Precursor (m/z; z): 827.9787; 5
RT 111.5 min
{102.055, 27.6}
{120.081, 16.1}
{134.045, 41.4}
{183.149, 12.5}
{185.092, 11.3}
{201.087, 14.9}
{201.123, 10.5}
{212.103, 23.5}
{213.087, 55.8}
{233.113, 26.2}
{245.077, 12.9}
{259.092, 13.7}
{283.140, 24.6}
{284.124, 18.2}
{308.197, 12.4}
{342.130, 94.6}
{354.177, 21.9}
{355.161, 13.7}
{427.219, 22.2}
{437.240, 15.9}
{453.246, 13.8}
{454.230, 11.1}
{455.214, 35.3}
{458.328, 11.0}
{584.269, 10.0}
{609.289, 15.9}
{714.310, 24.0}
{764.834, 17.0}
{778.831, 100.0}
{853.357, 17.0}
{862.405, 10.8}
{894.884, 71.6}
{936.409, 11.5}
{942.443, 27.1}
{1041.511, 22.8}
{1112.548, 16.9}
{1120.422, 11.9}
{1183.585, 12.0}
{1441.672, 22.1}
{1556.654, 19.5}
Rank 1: LGLGIDEDEVAAEEPNAAVPDEIPPLEGDEDASRMEEVD
Reliability: 60%
Identified fragments: [(102.06, "imm E"), (134.05, "y1"), (233.11, "y2"), (283.14, "internal PNA"), (308.20, "internal IPP"), (342.13, "internal PDE"), (354.18, "internal PNAA"), (437.24, "internal EIPP"), (453.25, "internal PNAAV"), (455.21, "internal PDEI"), (609.29, "internal PPLEGD"), (894.88, "y16^2+"), (936.41, "y8"), (942.44, "b9"), (1041.51, "b10"), (1112.55, "b11"), (1183.59, "b12"), (1441.67, "b14")]

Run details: The sample was obtained from Homo sapiens. SILAC-labelled resting and IL-2-stimulated (5 min) T lymphocytes were mixed, nuclei isolated, proteins digested, phosphopeptides enriched with TiO2 beads and fractionated; LC-MS/MS on a Q Exactive. Experimental condition: material: T lymphocyte nuclei; extract: TiO2 phosphopeptide enrichment; silac mix: resting vs IL-2 stimulated 5 min. Fragmentation method: HCD.